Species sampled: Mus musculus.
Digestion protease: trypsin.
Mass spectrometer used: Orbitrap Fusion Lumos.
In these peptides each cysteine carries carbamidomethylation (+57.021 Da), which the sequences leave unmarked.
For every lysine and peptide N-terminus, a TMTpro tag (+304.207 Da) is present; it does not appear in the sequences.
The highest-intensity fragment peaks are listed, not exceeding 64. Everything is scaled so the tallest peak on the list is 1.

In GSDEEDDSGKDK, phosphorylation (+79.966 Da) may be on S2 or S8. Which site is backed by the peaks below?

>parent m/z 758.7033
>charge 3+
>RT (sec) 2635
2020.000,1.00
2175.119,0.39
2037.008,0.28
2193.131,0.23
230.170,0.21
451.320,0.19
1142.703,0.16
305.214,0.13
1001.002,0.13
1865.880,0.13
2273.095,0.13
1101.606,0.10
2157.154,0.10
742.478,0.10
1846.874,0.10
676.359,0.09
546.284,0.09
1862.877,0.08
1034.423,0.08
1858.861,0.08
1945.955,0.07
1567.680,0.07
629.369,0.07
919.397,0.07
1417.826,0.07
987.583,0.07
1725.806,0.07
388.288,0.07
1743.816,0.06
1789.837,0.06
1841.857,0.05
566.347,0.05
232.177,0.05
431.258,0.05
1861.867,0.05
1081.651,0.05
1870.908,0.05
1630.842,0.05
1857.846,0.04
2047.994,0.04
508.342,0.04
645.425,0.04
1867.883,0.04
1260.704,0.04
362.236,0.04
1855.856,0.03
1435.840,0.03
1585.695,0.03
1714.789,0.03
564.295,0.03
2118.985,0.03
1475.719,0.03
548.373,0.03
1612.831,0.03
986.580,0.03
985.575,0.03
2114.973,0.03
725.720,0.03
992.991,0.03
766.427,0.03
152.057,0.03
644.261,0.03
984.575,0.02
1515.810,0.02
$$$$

S2 accounts for y6 2+ at 629.369, y5 at 1142.703 and y9 at 1630.842, which S8 cannot do. The residue carrying it is S2: GS[Phospho]DEEDDSGKDK.

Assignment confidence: 99%
Fragment assignments:
- tag ion, 305.214
- b1, 362.236
- b2-H3PO4, 431.258
- y1, 451.320
- b3-H3PO4, 546.284
- y2, 566.347
- y6 2+, 629.369
- b3, 644.261
- b6-H3PO4, 919.397
- b7-H3PO4, 1034.423
- y5, 1142.703
- y9-H2O, 1612.831
- y9, 1630.842
- b11-H3PO4, 1725.806